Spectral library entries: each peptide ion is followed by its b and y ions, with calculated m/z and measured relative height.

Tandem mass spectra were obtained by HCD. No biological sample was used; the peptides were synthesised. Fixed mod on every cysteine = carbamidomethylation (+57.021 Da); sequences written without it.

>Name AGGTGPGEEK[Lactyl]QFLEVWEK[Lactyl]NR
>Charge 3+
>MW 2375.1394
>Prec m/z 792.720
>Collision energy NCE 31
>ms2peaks
129.066|15 = b2
145.085|1 = y2^2
175.119|26 = y1
287.135|11 = b4
289.162|11 = y2
344.156|12 = b5
402.704|11 = y5^2
441.209|4 = b6
478.720|3 = b10^2
489.278|22 = y3
498.231|5 = b7
542.749|11 = b11^2
616.283|10 = b12^2
618.321|51 = y4
627.273|9 = b8
672.825|1 = b13^2
710.865|1 = y10^2
756.316|7 = b9
786.881|2 = b15^2
804.400|100 = y5
875.444|1 = y12^2
903.468|54 = y6
944.442|3 = b17^2
956.432|14 = b10
1032.511|49 = y7
1084.491|19 = b11
1101.521|3 = b19^2
1124.548|1 = y18^2
1145.595|11 = y8
1231.559|11 = b12
1292.663|10 = y9
1420.722|1 = y10
1473.686|3 = b14

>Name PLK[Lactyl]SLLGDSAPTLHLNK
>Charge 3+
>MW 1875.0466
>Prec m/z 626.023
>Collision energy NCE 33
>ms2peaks
131.081|5 = y2^2
147.113|13 = y1
211.144|9 = b2
261.156|40 = y2
362.734|7 = b6^2
374.240|13 = y3
391.245|4 = b7^2
411.260|38 = b3
411.745|54 = y7^2
447.264|5 = y8^2
492.274|4 = b9^2
498.292|19 = b4
511.299|26 = y4
611.376|45 = b5
624.383|10 = y5
724.460|25 = b6
725.430|14 = y6
781.482|7 = b7
822.483|100 = y7
893.520|5 = y8
896.509|18 = b8
980.552|9 = y9
983.541|6 = b9
1095.579|5 = y10
1152.601|17 = y11

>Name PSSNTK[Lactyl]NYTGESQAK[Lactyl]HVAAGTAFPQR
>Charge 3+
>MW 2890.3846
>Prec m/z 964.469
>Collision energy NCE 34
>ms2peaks
175.119|37 = y1
185.092|8 = b2
386.167|9 = b4
400.230|27 = y3
577.807|11 = y11^2
618.336|10 = y5
719.383|12 = y6
776.405|32 = y7
777.413|20 = y14^2
847.442|29 = y8
918.479|100 = y9
964.437|86 = b8
1017.548|51 = y10
1046.016|12 = y19^2
1103.038|12 = y20^2
1154.607|47 = y11
1354.723|12 = y12
1425.760|8 = y13